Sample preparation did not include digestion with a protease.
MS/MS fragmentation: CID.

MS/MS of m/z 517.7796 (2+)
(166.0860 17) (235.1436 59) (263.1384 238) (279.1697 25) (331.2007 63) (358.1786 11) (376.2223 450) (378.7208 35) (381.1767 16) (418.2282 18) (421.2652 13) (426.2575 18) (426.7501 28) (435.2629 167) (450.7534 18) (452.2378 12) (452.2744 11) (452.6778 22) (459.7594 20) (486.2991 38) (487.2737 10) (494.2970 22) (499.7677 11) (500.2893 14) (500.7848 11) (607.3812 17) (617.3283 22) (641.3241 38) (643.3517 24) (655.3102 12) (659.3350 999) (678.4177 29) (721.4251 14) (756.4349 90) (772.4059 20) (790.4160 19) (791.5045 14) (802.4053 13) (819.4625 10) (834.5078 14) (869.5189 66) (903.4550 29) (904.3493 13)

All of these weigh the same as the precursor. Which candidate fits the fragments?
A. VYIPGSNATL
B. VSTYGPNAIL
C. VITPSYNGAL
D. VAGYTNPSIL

Answer: A

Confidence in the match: very strong
Peak identities: y7+ 659.3350 | b3+ 376.2223 | b2+ 263.1384 | a2+ 235.1436 | y7-H2O+ 641.3241 | b9+ 903.4550 | b6+ 617.3283 | y4+ 418.2282 | b8+ 802.4053